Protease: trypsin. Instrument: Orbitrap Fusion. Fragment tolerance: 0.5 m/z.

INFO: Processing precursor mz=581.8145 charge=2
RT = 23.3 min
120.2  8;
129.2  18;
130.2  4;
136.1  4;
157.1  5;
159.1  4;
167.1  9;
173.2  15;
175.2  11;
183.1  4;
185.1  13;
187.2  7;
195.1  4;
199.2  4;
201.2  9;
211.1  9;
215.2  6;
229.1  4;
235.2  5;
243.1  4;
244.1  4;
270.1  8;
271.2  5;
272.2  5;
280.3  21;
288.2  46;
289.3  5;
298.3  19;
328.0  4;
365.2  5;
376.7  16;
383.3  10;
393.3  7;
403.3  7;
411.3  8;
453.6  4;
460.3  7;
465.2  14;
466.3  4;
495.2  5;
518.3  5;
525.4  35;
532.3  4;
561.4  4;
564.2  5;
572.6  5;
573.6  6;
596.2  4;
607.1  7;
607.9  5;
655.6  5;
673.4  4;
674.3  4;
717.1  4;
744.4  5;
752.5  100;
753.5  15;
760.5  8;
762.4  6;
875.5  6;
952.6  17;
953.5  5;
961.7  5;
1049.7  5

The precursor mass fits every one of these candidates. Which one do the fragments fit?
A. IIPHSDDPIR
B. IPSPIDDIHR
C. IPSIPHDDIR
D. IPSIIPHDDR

C fits best.

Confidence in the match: very strong
Interpreted peaks: 157.1 -> y1-H2O, 175.2 -> y1, 211.1 -> b2, 270.1 -> a3 or y2-H2O, 280.3 -> b3-H2O, 288.2 -> y2, 298.3 -> b3, 376.7 -> y6²⁺, 383.3 -> a4, 393.3 -> b4-H2O, 403.3 -> y3, 411.3 -> b4, 518.3 -> y4, 525.4 -> y9²⁺, 752.5 -> y6, 753.5 -> y6 13C, 760.5 -> b7, 875.5 -> b8, 952.6 -> y8, 953.5 -> y8 13C, 1049.7 -> y9